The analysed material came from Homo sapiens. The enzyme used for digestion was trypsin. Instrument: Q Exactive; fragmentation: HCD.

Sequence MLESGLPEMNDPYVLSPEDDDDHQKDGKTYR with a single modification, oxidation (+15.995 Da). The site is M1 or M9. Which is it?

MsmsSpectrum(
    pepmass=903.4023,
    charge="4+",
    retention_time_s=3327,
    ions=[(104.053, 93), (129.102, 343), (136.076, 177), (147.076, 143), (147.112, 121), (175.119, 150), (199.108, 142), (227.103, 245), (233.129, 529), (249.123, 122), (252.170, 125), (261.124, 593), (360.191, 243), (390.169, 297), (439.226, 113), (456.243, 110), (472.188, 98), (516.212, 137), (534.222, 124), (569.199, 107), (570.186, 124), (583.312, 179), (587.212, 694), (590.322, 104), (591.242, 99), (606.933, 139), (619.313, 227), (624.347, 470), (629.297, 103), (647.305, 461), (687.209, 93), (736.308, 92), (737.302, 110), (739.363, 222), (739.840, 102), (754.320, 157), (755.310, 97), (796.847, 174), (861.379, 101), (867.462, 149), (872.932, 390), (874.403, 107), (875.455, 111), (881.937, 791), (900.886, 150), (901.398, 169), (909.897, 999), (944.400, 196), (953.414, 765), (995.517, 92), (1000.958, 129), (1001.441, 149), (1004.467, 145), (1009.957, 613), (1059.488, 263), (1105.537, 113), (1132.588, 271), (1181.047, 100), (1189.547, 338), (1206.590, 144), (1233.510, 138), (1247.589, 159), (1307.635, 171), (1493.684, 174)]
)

The site that agrees with b2 at 261.124, b3 at 390.169 and b6 at 647.305 is M1 and not M9. The residue carrying it is M1: M(+15.99)LESGLPEMNDPYVLSPEDDDDHQKDGKTYR.

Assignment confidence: 0.99
Marked peaks:
909.897 y15++
953.414 y16++
587.212 int(PEMND)
1009.957 y17++
261.124 b2
233.129 a2
624.347 y5
647.305 b6
1189.547 y20++
390.169 b3
1132.588 y9
1059.488 y18++
227.103 int(PE)
360.191 int(PYV)
619.313 a6
739.363 y6
944.400 y16-H2O++
136.076 imm Y
796.847 y13++
175.119 y1
900.886 y15-H2O++
867.462 y7
1001.441 y17-NH3++
199.108 int(PE-CO)
606.933 y15+++
1233.510 b11
516.212 b5-H2O
1000.958 y17-H2O++
534.222 b5
439.226 y3
629.297 b6-H2O
861.379 y14++
1181.047 y20-NH3++
472.188 int(PEMN)
687.209 int(PEDDDD)
104.053 imm M
995.517 y8